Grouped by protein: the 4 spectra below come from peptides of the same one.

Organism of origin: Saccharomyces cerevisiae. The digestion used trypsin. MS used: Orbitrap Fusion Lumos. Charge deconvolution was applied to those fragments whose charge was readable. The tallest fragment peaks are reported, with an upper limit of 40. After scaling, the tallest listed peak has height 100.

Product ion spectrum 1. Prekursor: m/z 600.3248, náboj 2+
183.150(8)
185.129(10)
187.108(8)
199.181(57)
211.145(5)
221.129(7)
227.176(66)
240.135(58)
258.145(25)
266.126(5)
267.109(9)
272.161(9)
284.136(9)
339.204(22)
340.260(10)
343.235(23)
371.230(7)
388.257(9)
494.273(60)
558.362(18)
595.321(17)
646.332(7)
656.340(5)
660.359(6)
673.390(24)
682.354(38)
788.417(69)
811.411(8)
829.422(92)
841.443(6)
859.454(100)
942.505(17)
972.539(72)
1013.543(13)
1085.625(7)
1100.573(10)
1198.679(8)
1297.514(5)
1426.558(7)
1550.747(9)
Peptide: VSAIFSTPLQH
P(correct): 99%
Fragment assignments: [(187.108, "b2"), (240.135, "b3-H2O"), (258.145, "b3"), (266.126, "y2-H2O"), (267.109, "y2-NH3"), (272.161, "SAI internal"), (284.136, "y2"), (339.204, "PLQ internal"), (343.235, "a4"), (371.230, "b4"), (494.273, "y4"), (595.321, "y5"), (682.354, "y6"), (811.411, "y7-H2O"), (829.422, "y7"), (942.505, "y8"), (1013.543, "y9"), (1100.573, "y10")]

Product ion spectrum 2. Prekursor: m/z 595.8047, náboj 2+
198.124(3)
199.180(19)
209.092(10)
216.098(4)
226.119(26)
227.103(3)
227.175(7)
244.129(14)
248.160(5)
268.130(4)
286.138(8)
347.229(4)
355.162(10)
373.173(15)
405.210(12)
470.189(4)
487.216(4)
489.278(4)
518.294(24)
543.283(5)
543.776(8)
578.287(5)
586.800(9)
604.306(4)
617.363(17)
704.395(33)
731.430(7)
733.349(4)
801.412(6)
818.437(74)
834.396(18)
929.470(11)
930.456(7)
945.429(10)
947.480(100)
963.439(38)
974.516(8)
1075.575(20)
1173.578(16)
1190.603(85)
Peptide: DKENSVLTER
P(correct): 99%
Fragment assignments: [(226.119, "b2-H2O"), (227.103, "b2-NH3"), (244.129, "b2"), (355.162, "b3-H2O"), (373.173, "b3"), (405.210, "y3"), (470.189, "b4-NH3"), (487.216, "b4"), (518.294, "y4"), (586.800, "parent-H2O^2"), (617.363, "y5"), (704.395, "y6"), (801.412, "y7-NH3"), (818.437, "y7"), (929.470, "y8-H2O"), (930.456, "y8-NH3"), (947.480, "y8"), (1075.575, "y9"), (1190.603, "parent")]

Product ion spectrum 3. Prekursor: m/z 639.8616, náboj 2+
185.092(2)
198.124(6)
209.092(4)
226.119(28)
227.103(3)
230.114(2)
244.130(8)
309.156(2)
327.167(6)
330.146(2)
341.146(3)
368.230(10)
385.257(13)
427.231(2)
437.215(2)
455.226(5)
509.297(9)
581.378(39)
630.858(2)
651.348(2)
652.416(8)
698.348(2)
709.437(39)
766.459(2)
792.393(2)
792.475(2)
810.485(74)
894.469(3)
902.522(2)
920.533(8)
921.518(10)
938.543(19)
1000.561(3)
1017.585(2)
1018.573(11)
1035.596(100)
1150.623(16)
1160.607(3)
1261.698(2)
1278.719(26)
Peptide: KDPQTGAPVPLR
P(correct): 99%
Fragment assignments: [(226.119, "b2-H2O"), (227.103, "b2-NH3"), (230.114, "QT internal"), (244.130, "b2"), (309.156, "PQT-H2O internal"), (327.167, "PQT internal"), (341.146, "DPQ internal"), (368.230, "y3-NH3"), (385.257, "y3"), (455.226, "PQTGA internal"), (509.297, "y10-H2O^2"), (581.378, "y5"), (630.858, "parent-H2O^2"), (652.416, "y6"), (698.348, "b7"), (709.437, "y7"), (792.475, "y8-H2O"), (810.485, "y8"), (894.469, "b9"), (920.533, "y9-H2O"), (921.518, "y9-NH3"), (938.543, "y9"), (1017.585, "y10-H2O"), (1018.573, "y10-NH3"), (1035.596, "y10"), (1150.623, "y11"), (1278.719, "parent")]

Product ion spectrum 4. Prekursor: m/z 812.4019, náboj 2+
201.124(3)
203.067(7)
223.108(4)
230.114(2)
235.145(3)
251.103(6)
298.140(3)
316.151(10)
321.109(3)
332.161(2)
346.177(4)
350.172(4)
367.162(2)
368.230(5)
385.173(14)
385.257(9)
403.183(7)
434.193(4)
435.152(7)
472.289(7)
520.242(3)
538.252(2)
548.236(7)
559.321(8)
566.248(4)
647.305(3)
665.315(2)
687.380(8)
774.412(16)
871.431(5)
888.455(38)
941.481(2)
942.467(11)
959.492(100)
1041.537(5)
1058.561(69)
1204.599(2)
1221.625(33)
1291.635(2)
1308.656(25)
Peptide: SDLSYVANSQSSPLR
P(correct): 99%
Fragment assignments: [(201.124, "LS internal"), (203.067, "b2"), (223.108, "SY-CO internal"), (251.103, "SY internal"), (298.140, "b3-H2O"), (316.151, "b3"), (332.161, "SYV-H2O internal"), (350.172, "SYV internal"), (368.230, "y3-NH3"), (385.173, "b4-H2O"), (385.257, "y3"), (403.183, "b4"), (472.289, "y4"), (538.252, "a5"), (548.236, "b5-H2O"), (559.321, "y5"), (566.248, "b5"), (647.305, "b6-H2O"), (665.315, "b6"), (687.380, "y6"), (774.412, "y7"), (871.431, "y8-NH3"), (888.455, "y8"), (941.481, "y9-H2O"), (942.467, "y9-NH3"), (959.492, "y9"), (1041.537, "y10-NH3"), (1058.561, "y10"), (1204.599, "y11-NH3"), (1221.625, "y11"), (1291.635, "y12-NH3"), (1308.656, "y12")]

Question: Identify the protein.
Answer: Acetyl-CoA carboxylase (ACC1, Q00955).